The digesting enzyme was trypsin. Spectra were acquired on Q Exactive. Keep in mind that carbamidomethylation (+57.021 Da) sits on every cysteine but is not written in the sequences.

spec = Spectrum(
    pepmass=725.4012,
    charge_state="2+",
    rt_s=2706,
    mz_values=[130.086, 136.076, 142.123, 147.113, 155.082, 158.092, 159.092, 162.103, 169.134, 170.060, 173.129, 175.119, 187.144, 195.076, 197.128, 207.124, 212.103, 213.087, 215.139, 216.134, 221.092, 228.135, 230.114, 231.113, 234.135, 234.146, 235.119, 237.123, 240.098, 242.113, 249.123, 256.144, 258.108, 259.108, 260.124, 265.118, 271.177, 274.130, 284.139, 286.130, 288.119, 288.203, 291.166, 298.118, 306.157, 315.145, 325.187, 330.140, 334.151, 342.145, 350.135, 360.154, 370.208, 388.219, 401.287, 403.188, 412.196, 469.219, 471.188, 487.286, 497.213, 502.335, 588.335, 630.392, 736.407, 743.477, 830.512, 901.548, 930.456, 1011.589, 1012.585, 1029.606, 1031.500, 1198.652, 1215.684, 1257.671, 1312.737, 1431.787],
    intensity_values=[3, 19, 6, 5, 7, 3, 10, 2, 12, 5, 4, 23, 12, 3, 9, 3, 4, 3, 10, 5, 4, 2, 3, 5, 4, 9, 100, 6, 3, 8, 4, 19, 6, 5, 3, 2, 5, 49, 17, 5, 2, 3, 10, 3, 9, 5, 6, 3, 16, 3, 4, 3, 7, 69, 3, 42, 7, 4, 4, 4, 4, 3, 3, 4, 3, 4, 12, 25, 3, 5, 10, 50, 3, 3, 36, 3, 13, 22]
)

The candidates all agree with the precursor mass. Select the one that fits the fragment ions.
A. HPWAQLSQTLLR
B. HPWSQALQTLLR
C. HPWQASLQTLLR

C - HPWQASLQTLLR.

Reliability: very strong
Fragment matches: 235.119: b2+, 1029.606: y9+, 403.188: b3-H2O+, 1215.684: y10+, 901.548: y8+, 175.119: y1+, 256.144: internal PW-CO, 284.139: internal PW, 1312.737: y11+, 187.144: internal TL-CO, 830.512: y7+, 215.139: internal TL, 159.092: immonium W, 1012.585: y9-NH3+, 197.128: internal TL-H2O, 412.196: internal PWQ, 271.177: y2-NH3+, 1011.589: y9-H2O+, 315.145: internal WQ, 743.477: y6+, 630.392: y5+, 212.103: internal QT-H2O, 288.203: y2+, 502.335: y4+, 158.092: y1-NH3+, 230.114: internal QT, 1198.652: y10-NH3+, 1257.671: b11-H2O+, 401.287: y3+, 1031.500: b9-H2O+, 930.456: b8-H2O+, 207.124: a2+